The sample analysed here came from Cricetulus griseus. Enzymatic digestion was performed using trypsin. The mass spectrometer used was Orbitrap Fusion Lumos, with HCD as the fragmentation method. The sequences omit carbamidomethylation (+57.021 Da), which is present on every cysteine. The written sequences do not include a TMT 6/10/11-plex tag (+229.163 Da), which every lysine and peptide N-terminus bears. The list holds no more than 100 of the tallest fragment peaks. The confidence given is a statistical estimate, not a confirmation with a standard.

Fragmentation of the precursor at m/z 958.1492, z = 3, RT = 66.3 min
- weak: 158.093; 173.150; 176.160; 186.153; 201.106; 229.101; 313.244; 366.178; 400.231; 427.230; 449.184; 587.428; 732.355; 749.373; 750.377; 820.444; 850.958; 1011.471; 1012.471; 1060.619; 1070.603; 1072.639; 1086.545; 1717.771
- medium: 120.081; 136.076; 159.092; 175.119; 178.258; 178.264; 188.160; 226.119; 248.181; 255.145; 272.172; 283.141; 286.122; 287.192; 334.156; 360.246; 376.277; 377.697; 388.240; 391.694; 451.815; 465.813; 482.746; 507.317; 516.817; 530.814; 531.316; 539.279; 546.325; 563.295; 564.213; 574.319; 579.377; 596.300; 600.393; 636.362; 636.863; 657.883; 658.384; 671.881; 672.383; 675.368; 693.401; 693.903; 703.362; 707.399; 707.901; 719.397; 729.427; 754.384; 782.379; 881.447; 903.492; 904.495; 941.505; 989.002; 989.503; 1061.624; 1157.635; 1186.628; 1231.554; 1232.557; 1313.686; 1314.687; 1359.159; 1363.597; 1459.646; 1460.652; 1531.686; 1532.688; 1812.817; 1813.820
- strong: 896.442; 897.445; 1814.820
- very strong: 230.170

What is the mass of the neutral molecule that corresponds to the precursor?
2871.426 Da, the result of (m/z minus 1.00728) times 3.

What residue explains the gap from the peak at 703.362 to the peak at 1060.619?
They sit 357.257 apart, and that matches lysine (K) with a TMT 6/10/11-plex tag (residue mass 357.258).

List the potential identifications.
#1 GTWEKPGGAAPMGYDFWYQPR - high

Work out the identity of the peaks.
- 230.17: intact tag
- 896.44: y6
- 703.36: b4
- 707.90: b10(2+) M+1
- 255.15: y2-NH3
- 159.09: imm W
- 672.38: b9(2+) M+1
- 272.17: y2
- 671.88: b9(2+)
- 388.24: b2
- 636.86: b8(2+) M+1
- 707.40: b10(2+)
- 564.21: int. PMGYD
- 636.36: b8(2+)
- 1459.65: y11
- 136.08: imm Y
- 175.12: y1
- 675.37: a4
- 530.81: b5(2+)
- 120.08: imm F
- 574.32: b3
- 287.19: b1
- 360.25: a2
- 546.33: a3
- 1812.82: y16
- 1231.55: y9
- 563.30: y4
- 283.14: int. PGGA
- 989.00: b15(2+)
- 286.12: int. PMG
- 400.23: y3
- 1060.62: b5
- 158.09: y1-NH3
- 749.37: y5
- 449.18: int. DFW
- 1011.47: y7

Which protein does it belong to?
Methanethiol oxidase (H671_1g1427, A0A2Z6L8N0), residues 279 to 299 (shared; other genes: 1).

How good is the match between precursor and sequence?
Using the theoretical m/z of 958.1476, one obtains an error of +1.7 ppm.